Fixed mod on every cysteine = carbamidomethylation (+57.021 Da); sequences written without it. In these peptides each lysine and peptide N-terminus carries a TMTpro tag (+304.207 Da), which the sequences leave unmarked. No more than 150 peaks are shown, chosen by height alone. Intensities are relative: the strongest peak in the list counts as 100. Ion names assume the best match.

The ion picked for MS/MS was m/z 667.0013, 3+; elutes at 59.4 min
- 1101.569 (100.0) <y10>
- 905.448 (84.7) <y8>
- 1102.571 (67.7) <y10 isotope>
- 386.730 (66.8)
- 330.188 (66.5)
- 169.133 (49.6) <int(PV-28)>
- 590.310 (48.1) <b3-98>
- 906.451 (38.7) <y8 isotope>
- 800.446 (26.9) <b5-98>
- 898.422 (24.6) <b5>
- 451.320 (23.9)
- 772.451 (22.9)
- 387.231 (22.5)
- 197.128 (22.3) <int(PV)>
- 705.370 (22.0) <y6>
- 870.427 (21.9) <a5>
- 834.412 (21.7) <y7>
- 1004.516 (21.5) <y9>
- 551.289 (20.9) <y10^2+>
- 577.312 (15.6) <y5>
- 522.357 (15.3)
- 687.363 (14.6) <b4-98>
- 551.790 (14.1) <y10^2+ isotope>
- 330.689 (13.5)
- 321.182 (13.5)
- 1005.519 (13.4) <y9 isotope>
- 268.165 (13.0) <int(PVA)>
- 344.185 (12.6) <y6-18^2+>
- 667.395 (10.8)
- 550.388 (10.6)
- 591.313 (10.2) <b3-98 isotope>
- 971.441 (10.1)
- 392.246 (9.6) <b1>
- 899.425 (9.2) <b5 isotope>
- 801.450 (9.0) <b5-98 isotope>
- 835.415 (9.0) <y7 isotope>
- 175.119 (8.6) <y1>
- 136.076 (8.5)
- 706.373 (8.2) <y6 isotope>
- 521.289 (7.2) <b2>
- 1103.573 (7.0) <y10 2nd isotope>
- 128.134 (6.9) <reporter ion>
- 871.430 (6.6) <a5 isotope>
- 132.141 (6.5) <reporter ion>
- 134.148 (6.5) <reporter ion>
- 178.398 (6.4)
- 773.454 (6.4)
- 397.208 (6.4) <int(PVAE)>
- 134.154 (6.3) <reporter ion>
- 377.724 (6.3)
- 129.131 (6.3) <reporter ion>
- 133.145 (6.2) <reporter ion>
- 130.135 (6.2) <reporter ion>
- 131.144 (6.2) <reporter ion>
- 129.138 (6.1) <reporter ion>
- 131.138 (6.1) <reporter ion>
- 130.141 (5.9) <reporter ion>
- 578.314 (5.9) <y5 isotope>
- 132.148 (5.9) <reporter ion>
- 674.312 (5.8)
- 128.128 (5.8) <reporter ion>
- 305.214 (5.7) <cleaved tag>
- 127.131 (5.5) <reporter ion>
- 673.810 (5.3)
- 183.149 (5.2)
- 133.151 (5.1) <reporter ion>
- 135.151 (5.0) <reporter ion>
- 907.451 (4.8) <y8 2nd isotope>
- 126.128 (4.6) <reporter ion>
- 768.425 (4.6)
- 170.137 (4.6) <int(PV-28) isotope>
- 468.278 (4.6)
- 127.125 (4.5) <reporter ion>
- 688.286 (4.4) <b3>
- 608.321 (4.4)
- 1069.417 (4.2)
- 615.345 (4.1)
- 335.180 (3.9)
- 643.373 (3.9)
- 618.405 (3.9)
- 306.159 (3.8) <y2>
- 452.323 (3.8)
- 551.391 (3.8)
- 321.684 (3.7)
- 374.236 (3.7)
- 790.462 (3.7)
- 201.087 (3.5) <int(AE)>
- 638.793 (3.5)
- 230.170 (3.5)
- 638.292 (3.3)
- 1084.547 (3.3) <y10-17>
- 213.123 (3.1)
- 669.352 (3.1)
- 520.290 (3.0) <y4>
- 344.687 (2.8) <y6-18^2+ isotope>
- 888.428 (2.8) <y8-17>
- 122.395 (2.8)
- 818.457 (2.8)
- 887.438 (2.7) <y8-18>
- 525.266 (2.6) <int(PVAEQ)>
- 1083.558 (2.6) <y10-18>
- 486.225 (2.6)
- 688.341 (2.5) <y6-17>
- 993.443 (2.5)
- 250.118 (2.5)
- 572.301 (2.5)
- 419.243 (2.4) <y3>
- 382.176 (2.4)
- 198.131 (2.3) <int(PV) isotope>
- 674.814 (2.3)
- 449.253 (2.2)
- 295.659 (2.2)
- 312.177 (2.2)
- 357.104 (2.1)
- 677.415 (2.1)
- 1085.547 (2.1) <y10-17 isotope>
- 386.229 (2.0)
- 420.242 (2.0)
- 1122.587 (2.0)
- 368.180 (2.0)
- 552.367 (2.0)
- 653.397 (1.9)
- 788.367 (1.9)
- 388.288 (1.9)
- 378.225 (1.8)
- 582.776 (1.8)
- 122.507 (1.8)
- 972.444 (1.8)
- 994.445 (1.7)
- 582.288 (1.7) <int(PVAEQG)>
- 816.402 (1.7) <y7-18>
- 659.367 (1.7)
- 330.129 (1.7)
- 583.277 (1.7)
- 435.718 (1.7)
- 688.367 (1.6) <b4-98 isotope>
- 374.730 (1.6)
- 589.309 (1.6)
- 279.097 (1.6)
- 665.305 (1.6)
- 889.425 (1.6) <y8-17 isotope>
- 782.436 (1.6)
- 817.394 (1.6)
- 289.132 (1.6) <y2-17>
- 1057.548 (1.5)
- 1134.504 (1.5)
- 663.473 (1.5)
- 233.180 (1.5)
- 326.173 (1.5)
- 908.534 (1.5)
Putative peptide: SES(ph)PIPVAEQGTLMR
Confidence: confident, 99%
Modified residues: phosphorylation on S3; Calculated monoisotopic mass: 1997.9818 Da; Protein match: Zinc finger BED domain-containing protein 6 (ZBED6, P86452); Protein positions: 379-393; Taxon: Homo sapiens; Measured neutral mass: 1997.982 Da; Order not fixed by the main ion series: P4-I5

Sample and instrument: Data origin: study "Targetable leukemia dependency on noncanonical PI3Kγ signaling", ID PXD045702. Sampled organism(s): Homo sapiens. Sample conditions: extract: phosphopeptide enrichment (Fe-NTA). Cleavage enzyme: trypsin. Instrument: Orbitrap Fusion Lumos, HCD.